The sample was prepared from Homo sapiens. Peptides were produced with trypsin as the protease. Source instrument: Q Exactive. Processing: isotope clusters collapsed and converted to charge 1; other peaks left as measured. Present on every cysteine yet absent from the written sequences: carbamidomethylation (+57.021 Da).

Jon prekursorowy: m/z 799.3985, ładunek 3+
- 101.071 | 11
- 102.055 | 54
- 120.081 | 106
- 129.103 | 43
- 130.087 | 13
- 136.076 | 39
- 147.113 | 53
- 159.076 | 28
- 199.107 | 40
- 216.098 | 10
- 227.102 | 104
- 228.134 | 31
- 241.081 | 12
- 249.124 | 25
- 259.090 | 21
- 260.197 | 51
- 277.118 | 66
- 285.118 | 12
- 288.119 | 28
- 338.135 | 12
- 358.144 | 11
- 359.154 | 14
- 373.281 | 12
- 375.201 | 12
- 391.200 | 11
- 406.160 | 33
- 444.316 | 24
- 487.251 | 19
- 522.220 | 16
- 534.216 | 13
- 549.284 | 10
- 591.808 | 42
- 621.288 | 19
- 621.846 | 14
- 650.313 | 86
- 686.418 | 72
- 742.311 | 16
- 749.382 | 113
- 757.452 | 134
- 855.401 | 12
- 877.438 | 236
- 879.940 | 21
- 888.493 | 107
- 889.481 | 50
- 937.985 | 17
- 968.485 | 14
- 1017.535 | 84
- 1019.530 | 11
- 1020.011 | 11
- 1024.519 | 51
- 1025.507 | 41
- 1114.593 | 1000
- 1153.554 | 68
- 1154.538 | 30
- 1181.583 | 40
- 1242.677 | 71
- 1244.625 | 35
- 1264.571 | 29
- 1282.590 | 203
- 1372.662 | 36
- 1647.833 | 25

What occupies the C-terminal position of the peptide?
K (lysine).

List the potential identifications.
KTGEAYVQFEEPEMANQALLK
Reliability: confident
Other contenders: none in contention

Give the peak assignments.
101.07 (imm Q) | 102.06 (imm E) | 120.08 (imm F) | 129.10 (y1-H2O+) | 130.09 (y1-NH3+) | 136.08 (imm Y) | 147.11 (y1+) | 159.08 (internal TG) | 199.11 (internal EP-CO) | 227.10 (internal EP) | 228.13 (internal VQ) | 241.08 (internal EE-H2O) | 249.12 (internal FE-CO) | 259.09 (internal EE) | 260.20 (y2+) | 277.12 (internal FE) | 288.12 (internal TGE) | 358.14 (internal PEM) | 359.15 (internal TGEA) | 373.28 (y3+) | 375.20 (b7++) | 391.20 (internal YVQ) | 406.16 (internal FEE) | 444.32 (y4+) | 487.25 (b5+) | 534.22 (internal QFEE) | 549.28 (y10-NH3++) | 650.31 (b6+) | 686.42 (y6+) | 749.38 (b7+) | 757.45 (y7+) | 877.44 (b8+) | 888.49 (y8+) | 1017.54 (y9+) | 1024.52 (b9+) | 1114.59 (y10+) | 1153.55 (b10+) | 1264.57 (b11-H2O+) | 1282.59 (b11+) | 1372.66 (y12+)

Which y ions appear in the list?
y1, y2, y3, y4, y6, y7, y8, y9, y10 and y12.

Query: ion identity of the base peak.
m/z: 1114.593 | Ion: y10+ | Description: the last 10 residues (PEMANQALLK), charge 1+

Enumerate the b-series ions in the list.
b5, b6, b7, b8, b9, b10 and b11.